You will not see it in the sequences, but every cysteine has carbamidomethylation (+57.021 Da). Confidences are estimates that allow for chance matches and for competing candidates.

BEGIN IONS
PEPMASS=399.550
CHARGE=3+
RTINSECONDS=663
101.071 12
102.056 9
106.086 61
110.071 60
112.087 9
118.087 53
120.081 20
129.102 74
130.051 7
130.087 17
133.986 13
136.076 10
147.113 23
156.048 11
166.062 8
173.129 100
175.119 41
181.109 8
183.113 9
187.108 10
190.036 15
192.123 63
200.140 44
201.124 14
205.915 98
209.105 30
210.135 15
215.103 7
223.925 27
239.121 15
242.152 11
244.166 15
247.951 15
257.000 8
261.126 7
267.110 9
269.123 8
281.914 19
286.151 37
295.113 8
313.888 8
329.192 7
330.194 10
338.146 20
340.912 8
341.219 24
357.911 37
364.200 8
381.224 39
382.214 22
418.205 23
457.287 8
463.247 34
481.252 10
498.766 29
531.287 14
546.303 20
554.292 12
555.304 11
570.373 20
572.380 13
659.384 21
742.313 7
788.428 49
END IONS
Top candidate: SLAHELKQDR
Match confidence: 99%
Modifications: none
Monoisotopic mass: 1195.6309 Da
Matched intensity: 36%
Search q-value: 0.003
Neutral mass: 1195.628 Da
Termini: one end was not made by the enzyme
Residues the ladder does not order: Q8-D9
Peak identities: 101.071 -> imm. Q, 102.056 -> imm. E, 110.071 -> imm. H, 112.087 -> imm. R-NH3, 173.129 -> a2, 175.119 -> y1, 183.113 -> b2-H2O, 201.124 -> b2, 244.166 -> a3, 330.194 -> y5(2+), 338.146 -> int AHE, 381.224 -> b7-H2O(2+), 418.205 -> y3, 463.247 -> y7(2+), 498.766 -> y8(2+), 546.303 -> y4, 555.304 -> y9(2+), 659.384 -> y5, 788.428 -> y6

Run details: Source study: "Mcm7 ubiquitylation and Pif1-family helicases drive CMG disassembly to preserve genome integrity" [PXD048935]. The analysed material came from Saccharomyces cerevisiae. Conditions of this sample: strain: W303 background; material: cell extract immunoprecipitate; time: mid S-phase; extract: IgG immunoprecipitation, gel lane cut into 40 slices. Proteolysis was carried out with trypsin. MS instrument: Orbitrap Exploris 480.